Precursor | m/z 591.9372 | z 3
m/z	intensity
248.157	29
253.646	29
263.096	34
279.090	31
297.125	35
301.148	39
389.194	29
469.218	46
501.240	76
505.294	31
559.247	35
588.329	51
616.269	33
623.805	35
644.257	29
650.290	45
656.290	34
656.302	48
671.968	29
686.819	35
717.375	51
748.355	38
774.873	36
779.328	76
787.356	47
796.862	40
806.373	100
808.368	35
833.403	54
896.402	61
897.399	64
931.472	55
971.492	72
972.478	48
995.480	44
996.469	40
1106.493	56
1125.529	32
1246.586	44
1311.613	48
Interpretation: YDGKWEVDEM(+15.99)KETK [0.90]
Modifications: oxidation on M10; Theoretical neutral mass: 1772.7927 Da; Share of listed intensity explained: 45%; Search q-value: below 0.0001; Protein's organism: Mus musculus; Order taken from the database: Y1-D2, G3-W5, D8-M10, K11-E12, T13-K14
Interpreted peaks: y2 248.157 | int. DGK 301.148 | int. GKWE 501.240 | y4 505.294 | y5-CH4SO 588.329 | b5 650.290 | y6-CH4SO 717.375 | y12 2+ 748.355 | b6 779.328 | y13-H2O 2+ 796.862 | y7 896.402 | y7 isotope 897.399 | y8-CH4SO 931.472 | y8 995.480 | y9-H2O 1106.493 | y10-CH4SO 1246.586

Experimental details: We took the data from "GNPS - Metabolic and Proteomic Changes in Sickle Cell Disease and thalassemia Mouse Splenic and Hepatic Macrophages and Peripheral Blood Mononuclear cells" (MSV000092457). The sample derives from Mus musculus. Recorded for this sample: material: spleen macrophages; health: beta-thalassemia; genotype: Hbbth3/+ (heterozygous beta1/beta2 globin deletion). Proteolytic enzyme: trypsin. The data come from timsTOF Pro 2.